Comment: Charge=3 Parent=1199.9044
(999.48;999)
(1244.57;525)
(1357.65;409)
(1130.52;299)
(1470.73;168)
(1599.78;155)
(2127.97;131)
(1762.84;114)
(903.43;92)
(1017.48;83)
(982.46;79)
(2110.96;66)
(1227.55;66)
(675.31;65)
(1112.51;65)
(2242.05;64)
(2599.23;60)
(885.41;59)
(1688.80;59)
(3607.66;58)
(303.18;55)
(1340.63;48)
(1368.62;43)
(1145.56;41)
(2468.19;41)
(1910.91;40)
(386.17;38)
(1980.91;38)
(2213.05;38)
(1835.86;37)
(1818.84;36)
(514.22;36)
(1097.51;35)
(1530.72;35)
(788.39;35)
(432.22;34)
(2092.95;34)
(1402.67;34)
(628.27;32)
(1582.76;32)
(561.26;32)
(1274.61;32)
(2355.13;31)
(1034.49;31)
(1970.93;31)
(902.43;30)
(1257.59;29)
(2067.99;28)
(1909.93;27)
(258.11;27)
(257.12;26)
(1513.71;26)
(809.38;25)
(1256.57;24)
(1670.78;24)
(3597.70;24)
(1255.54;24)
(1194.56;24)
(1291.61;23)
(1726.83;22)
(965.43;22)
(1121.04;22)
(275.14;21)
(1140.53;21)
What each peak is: -
Match: no confident match
Neutral mass: 3596.691 Da

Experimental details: The biological source of the sample is Saccharomyces cerevisiae. Recorded for this sample: material: cell lysate; extract: GFP-Trap immunoprecipitate. Protease for the digest: trypsin. Data were collected on Q Exactive HF. Note that fragments of known charge are reported as if singly charged.